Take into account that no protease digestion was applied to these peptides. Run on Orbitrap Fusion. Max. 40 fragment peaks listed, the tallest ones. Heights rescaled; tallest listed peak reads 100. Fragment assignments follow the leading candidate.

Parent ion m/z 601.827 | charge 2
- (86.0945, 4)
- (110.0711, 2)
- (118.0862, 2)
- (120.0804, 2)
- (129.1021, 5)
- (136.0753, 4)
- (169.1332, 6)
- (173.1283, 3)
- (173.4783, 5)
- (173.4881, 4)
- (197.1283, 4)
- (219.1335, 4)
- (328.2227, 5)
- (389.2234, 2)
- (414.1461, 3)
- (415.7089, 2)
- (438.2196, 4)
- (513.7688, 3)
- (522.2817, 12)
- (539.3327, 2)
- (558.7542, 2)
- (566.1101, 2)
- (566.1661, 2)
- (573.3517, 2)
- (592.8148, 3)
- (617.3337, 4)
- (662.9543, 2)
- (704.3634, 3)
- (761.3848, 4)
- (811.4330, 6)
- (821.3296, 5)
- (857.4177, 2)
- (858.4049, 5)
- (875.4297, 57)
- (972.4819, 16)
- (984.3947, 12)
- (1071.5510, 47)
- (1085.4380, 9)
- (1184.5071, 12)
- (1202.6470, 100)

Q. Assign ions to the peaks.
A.
  328.2227 y3
  389.2234 b3
  617.3337 b5
  704.3634 b6
  761.3848 b7
  875.4297 b8
  438.2196 b8^2+
  972.4819 b9
  1071.5510 b10
  811.4330 b8-CH4SO
  857.4177 b8-H2O
  858.4049 b8-NH3
  592.8148 precursor-H2O^2+
  1202.6470 precursor
  169.1332 int(PV-CO)
  197.1283 int(PV)
  86.0945 imm. L/I

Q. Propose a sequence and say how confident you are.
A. KM(+15.99)IDLSGNPVL
Match probability: 0.99

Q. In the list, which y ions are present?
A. y3.

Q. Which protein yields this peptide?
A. CDP-diacylglycerol--inositol 3-phosphatidyltransferase (CDIPT, O14735), residues 121 to 131.